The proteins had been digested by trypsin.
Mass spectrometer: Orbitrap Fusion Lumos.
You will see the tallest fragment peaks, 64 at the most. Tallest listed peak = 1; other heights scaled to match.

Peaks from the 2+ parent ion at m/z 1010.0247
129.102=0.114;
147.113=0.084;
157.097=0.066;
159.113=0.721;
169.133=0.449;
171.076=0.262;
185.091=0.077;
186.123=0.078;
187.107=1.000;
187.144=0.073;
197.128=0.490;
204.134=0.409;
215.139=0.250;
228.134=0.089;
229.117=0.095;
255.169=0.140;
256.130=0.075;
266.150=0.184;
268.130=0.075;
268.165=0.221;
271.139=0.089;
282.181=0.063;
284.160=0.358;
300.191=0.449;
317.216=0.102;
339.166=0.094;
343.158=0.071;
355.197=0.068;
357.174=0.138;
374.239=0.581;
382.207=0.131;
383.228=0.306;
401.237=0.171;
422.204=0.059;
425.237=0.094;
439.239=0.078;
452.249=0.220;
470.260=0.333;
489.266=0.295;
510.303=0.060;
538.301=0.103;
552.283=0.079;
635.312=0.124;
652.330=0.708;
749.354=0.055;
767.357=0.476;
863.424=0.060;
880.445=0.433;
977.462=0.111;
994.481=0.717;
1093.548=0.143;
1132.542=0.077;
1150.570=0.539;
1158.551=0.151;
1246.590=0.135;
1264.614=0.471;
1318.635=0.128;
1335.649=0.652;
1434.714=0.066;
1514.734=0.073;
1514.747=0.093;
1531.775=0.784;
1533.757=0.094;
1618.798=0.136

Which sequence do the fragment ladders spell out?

Charge 2+ and m/z 1010.0247 put the neutral mass of the precursor at 2018.035 Da.

y ions, from the C-terminus, starting at water plus a proton (19.018):
y1 147.113: +128.095 = K
y2 204.134: +57.021 = G
y3 317.216: +113.082 = L/I
y4 374.239: +57.023 = G
y5 489.266: +115.027 = D
y6 652.330: +163.064 = Y
y7 767.357: +115.027 = D
y8 880.445: +113.088 = L/I
y9 994.481: +114.036 = N
y10 1093.548: +99.067 = V
y11 1150.570: +57.022 = G
y12 1264.614: +114.044 = N
y13 1335.649: +71.035 = A
y14 1434.714: +99.065 = V
y15 1531.775: +97.061 = P
y16 1618.798: +87.023 = S
Subtract the last y ion from the whole peptide (MH+): 400.24 = residues not identified by this step

In the b series, reading runs from the N-terminus and begins at a proton (1.007):
b2 187.107: +186.100 = a gap consistent with S + V
b3 300.191: +113.084 = L/I
b4 401.237: +101.046 = T

So far the sequence reads {186.100}LTSPVANGVNLDYDGLGK, with masses in place of the unread parts. L is written for L/I.

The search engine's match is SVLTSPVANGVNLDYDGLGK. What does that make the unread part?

The gap of 186.100 is SV, calculated 186.100.
The peptide's calculated mass is 2018.032 Da.

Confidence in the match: 0.99
Annotation: 147.113 = y1 +K, 204.134 = y2 +G, 317.216 = y3 +L, 374.239 = y4 +G, 489.266 = y5 +D, 652.330 = y6 +Y, 767.357 = y7 +D, 880.445 = y8 +L, 994.481 = y9 +N, 1093.548 = y10 +V, 1150.570 = y11 +G, 1264.614 = y12 +N, 1335.649 = y13 +A, 1434.714 = y14 +V, 1531.775 = y15 +P, 1618.798 = y16 +S, 187.107 = b2 +SV, 300.191 = b3 +L, 401.237 = b4 +T, 129.102 = y1-18, 186.123 = y2-18, 977.462 = y9-17, 1246.590 = y12-18, 1318.635 = y13-17, 1514.747 = y15-17, 282.181 = b3-18, 383.228 = b4-18, 470.260 = b5-18, 159.113 = a2, 157.097 = int(GV), 169.133 = int(PV-28), 185.091 = int(SP), 187.144 = int(LT-28), 197.128 = int(PV), 215.139 = int(LT), 228.134 = int(NL), 229.117 = int(LD), 266.150 = int(SPV-18), 268.165 = int(PVA), 271.139 = int(NGV), 284.160 = int(SPV), 343.158 = int(NLD), 355.197 = int(SPVA), 382.207 = int(PVAN), 538.301 = int(PVANGV)